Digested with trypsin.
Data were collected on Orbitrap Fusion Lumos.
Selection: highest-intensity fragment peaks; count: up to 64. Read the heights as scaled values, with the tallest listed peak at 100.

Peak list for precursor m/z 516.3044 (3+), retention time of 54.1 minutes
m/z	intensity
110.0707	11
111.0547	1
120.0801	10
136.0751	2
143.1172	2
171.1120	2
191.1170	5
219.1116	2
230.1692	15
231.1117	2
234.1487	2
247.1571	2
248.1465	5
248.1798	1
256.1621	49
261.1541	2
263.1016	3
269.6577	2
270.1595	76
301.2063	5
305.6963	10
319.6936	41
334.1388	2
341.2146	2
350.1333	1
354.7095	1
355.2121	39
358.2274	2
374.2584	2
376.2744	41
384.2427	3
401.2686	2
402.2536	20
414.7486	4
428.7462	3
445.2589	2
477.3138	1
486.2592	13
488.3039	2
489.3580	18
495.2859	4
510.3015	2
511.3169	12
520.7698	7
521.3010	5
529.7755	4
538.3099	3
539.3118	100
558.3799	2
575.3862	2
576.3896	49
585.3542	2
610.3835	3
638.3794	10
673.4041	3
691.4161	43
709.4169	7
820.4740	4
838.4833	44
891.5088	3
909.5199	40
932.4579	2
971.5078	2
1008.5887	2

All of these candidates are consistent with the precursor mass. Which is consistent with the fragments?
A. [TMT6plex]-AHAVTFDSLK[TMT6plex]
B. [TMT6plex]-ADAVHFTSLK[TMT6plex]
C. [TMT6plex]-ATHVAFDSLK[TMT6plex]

The answer is C. Matched ions (b and y): 12 for A, 7 for B and 19 for C.

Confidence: confident, 99%
What each peak is: 110.07 imm(H); 120.08 imm(F); 143.12 int. VA-CO; 171.11 int. VA; 191.12 int. AF-CO; 219.11 int. AF; 230.17 cleaved tag; 261.15 b3-H2O++; 263.10 int. FD; 270.16 b3++; 301.21 b1; 319.69 b4++; 334.14 int. AFD; 350.13 int. FDS; 355.21 b5++; 374.26 a2; 376.27 y1; 384.24 b2-H2O; 402.25 b2; 428.75 b6++; 486.26 b7++; 489.36 y2; 510.30 prec-H2O+++; 511.32 a3; 520.77 b8-H2O++; 521.30 b3-H2O; 529.78 b8++; 539.31 b3; 558.38 y3-H2O; 576.39 y3; 610.38 a4; 638.38 b4; 673.40 y4-H2O; 691.42 y4; 709.42 b5; 820.47 y5-H2O; 838.48 y5; 891.51 y6-H2O; 909.52 y6; 971.51 b7; 1008.59 y7